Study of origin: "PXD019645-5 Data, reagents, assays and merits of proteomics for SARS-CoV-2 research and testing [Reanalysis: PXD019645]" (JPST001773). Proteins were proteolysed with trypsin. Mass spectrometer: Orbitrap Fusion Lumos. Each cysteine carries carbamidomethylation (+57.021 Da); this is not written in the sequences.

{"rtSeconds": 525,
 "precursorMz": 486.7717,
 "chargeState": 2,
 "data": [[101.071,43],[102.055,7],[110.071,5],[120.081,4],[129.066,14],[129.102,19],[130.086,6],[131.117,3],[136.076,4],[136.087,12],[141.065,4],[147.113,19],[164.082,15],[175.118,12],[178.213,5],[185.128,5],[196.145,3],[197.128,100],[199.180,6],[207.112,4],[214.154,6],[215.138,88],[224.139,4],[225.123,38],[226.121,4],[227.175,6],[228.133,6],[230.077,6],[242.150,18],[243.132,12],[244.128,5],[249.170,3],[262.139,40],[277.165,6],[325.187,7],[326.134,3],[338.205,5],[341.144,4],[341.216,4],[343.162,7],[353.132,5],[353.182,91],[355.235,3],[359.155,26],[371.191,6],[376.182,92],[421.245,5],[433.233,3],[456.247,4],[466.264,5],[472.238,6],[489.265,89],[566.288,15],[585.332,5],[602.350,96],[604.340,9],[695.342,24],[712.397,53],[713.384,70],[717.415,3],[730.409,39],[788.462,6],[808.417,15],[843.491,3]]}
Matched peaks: 147.113 y1 +K, 262.139 y2 +D, 376.182 y3 +N, 489.265 y4 +L, 602.350 y5 +L, 730.409 y6 +Q, 843.491 y7 +L, 243.132 b2 +EL, 371.191 b3 +Q, 129.102 y1-H2O, 130.086 y1-NH3, 244.128 y2-H2O, 359.155 y3-NH3, 472.238 y4-NH3, 712.397 y6-H2O, 713.384 y6-NH3, 225.123 b2-H2O, 353.182 b3-H2O, 466.264 b4-H2O, 808.417 b7-H2O, 102.055 a1, 215.138 a2, 199.180 int. LL-CO, 214.154 int. LQ-CO, 227.175 int. LL, 228.133 int. LN, 230.077 int. ND, 242.150 int. LQ, 341.216 int. LLN, 343.162 int. LND, 355.235 int. LQL, 456.247 int. LLND, 101.071 Imm-Q
Best candidate: ELQLLNDK
Reliability: firm, 99%
Error: +0.1 ppm; Explained intensity: 76%; Neutral mass: 971.529 Da; Order taken from the database: none